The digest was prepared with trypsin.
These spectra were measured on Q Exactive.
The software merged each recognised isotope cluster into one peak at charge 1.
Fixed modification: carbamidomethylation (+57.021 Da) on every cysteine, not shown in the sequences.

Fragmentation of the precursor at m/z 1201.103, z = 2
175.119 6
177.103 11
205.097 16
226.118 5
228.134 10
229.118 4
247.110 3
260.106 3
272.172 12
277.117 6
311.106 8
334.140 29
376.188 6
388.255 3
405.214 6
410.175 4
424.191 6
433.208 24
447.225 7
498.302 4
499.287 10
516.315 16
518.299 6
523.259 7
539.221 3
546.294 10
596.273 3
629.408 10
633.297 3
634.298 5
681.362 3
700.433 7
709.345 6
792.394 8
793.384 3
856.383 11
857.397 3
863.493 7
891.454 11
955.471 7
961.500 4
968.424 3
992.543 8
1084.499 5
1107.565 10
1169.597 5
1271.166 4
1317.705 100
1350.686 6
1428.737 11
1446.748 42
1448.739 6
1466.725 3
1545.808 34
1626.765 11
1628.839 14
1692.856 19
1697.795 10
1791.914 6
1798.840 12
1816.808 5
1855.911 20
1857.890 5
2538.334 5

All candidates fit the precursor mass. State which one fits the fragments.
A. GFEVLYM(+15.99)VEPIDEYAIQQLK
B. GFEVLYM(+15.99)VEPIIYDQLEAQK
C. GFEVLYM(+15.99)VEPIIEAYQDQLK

Final answer: A, GFEVLYM(+15.99)VEPIDEYAIQQLK.

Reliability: 0.99
Explained peaks: 177.103 -> a2; 205.097 -> b2; 229.118 -> internal EV; 247.110 -> internal M(+15.99)V; 277.117 -> internal FE; 311.106 -> internal YM(+15.99); 334.140 -> b3; 376.188 -> internal FEV; 388.255 -> y3; 405.214 -> a4; 410.175 -> internal YM(+15.99)V; 424.191 -> internal LYM(+15.99); 433.208 -> b4; 498.302 -> y4-H2O; 499.287 -> y4-NH3; 516.315 -> y4; 518.299 -> a5; 523.259 -> internal VLYM(+15.99); 539.221 -> internal YM(+15.99)VE; 546.294 -> b5; 629.408 -> y5; 681.362 -> a6; 700.433 -> y6; 709.345 -> b6; 792.394 -> b7-CH4SO; 856.383 -> b7; 863.493 -> y7; 891.454 -> b8-CH4SO; 955.471 -> b8; 992.543 -> y8; 1084.499 -> b9; 1107.565 -> y9; 1317.705 -> y11; 1428.737 -> y12-H2O; 1446.748 -> y12; 1545.808 -> y13; 1692.856 -> y14; 1791.914 -> y15-CH4SO; 1855.911 -> y15